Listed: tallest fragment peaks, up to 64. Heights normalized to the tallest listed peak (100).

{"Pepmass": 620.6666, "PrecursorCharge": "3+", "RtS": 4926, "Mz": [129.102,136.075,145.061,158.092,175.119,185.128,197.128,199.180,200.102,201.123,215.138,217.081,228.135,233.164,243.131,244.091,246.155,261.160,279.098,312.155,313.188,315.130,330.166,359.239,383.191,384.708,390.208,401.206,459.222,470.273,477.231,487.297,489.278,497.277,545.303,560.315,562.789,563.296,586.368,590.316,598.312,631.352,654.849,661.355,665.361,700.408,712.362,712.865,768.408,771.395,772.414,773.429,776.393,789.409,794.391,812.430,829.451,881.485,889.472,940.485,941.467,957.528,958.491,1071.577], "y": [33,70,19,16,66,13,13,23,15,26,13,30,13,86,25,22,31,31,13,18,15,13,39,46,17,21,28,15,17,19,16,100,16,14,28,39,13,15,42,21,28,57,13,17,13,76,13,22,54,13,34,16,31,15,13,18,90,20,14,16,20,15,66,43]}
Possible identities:
#1 FLSELAQLEENVQLAR (almost certain, 99%)
Elemental formula: C82H134N22O27; Intensity explained: 60%; Bonds covered: 13 of 15; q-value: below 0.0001; From protein: Myomesin 2 (Myom2, A0A8I6AC90); Location: 163-178; Neutral mass: 1858.978 Da
Marked peaks: 158.092 is y1-NH3; 175.119 is y1; 185.128 is internal LA; 200.102 is internal AQ; 201.123 is internal LS; 215.138 is internal EL-CO; 217.081 is internal SE; 228.135 is internal VQ; 233.164 is a2; 243.131 is internal EL; 244.091 is internal EN; 246.155 is y2; 261.160 is b2; 312.155 is internal LSE-H2O; 313.188 is internal LAQ; 330.166 is internal LSE; 359.239 is y3; 459.222 is b4-H2O; 470.273 is y4-NH3; 477.231 is b4; 487.297 is y4; 586.368 is y5; 590.316 is b5; 661.355 is b6; 700.408 is y6; 771.395 is b7-H2O; 789.409 is b7; 812.430 is y7-NH3; 829.451 is y7; 940.485 is y8-H2O; 941.467 is y8-NH3; 958.491 is y8; 1071.577 is y9

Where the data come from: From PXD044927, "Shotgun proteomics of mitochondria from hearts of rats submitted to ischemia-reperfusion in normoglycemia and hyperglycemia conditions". Derived from Rattus norvegicus. Mitochondria isolated from perfused hearts; proteins briefly run into SDS-PAGE, single band excised, trypsin digested; label-free LC-MS/MS on Q Exactive HF. Conditions of this sample: material: cardiac mitochondria; treatment: ex vivo ischemia-reperfusion; medium: hyperglycemic Krebs-Henseleit buffer. The protein sample was treated with trypsin for digestion. The mass spectrometer used for acquisition was Q Exactive HF.